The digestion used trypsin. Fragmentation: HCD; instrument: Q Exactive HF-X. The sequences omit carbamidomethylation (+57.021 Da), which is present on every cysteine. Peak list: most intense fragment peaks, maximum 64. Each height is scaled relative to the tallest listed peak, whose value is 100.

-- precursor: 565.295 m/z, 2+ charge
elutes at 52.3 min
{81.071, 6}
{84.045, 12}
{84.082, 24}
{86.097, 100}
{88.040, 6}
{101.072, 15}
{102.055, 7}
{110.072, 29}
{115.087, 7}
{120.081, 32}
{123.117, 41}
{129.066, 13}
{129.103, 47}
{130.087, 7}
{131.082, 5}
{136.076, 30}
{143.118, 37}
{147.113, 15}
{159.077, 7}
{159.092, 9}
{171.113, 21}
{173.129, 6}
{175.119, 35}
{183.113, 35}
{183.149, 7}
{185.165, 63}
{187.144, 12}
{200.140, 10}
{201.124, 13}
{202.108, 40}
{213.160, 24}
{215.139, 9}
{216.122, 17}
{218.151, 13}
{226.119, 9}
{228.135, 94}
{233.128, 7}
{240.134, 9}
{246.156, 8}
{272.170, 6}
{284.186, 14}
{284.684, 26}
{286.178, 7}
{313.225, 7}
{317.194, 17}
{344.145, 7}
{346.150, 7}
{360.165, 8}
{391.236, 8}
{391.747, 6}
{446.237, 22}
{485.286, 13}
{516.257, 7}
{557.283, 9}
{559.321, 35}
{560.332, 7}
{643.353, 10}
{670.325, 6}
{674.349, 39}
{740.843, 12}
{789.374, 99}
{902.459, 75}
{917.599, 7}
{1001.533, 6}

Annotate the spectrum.
84.045 imm E-H2O, 86.097 imm L/I, 88.040 imm D, 101.072 a2, 102.055 imm E, 129.066 b2, 143.118 AV-CO internal, 171.113 AV internal, 175.119 y1, 185.165 VL-CO internal, 200.140 a3, 213.160 VL internal, 228.135 b3, 246.156 y2, 317.194 y3, 344.145 LDD internal, 446.237 y4, 559.321 y5, 674.349 y6, 789.374 y7, 902.459 y8, 1001.533 y9

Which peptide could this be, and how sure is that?
GAVLDDIEAAR [secure]

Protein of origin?
Mitochondrial Processing Peptidase beta subunit (MPP, D8LCM5), residues 167 to 177.

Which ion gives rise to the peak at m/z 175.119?
That's y1 at m/z 175.119, in other words the last residue (R), charge 1+.

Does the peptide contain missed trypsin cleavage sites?
No missed sites.